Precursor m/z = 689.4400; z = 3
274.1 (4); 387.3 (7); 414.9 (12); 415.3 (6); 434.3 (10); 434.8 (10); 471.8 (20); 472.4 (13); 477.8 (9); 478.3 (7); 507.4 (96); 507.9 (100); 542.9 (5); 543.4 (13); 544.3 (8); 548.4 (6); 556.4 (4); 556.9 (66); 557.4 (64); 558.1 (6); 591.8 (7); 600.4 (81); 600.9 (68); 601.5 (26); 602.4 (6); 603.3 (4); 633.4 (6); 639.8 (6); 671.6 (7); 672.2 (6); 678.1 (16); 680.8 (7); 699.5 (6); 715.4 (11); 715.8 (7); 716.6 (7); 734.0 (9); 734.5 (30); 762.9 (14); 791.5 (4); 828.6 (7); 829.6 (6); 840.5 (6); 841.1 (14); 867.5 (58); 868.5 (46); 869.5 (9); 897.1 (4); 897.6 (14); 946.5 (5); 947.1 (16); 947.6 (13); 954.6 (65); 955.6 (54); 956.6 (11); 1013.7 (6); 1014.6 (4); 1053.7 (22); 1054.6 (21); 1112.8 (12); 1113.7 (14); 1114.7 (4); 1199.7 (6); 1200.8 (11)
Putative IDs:
1. [+304.2071]-LALLLNAVSPAVGGVLVR (0.99)
Modified residues: a TMTpro tag on the N-terminus; Formula: C89[13C]7H169N23[15N]2O24; Calculated monoisotopic mass: 2065.2948 Da; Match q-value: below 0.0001; Precursor neutral mass: 2065.298 Da; Order not shown by the fragments: L1-L4, N6-A7, P10-A11, G14-V15
Ions assigned: y2 +VR (274.1), y3 +L (387.3), y5 +GV (543.4), y6 +G (600.4), y7 +V (699.5), y9 +PA (867.5), y9²⁺ (434.3), y10 +S (954.6), y10²⁺ (477.8), y11 +V (1053.7), b4 (715.4), b5 +L (828.6), b5²⁺ (414.9), b7 +NA (1013.7), b7²⁺ (507.4), b8 +V (1112.8), b8²⁺ (556.9), b9 +S (1199.7), b9²⁺ (600.9), b12²⁺ +PAV (734.0), b13²⁺ +G (762.9), b15²⁺ +GV (840.5), b16²⁺ +L (897.6), b17²⁺ +V (947.1), b7+i (1014.6)

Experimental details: The specimen is from Streptomyces formicae. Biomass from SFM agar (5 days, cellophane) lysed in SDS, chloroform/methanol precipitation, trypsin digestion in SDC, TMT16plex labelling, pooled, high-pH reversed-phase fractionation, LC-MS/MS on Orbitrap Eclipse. The sample: material: whole-cell biomass; medium: SFM agar; time: 5 days growth. Cleavage enzyme: trypsin. Spectra from Orbitrap Eclipse, fragmentation method CID. The fragment scans are low resolution (about ±0.5 m/z).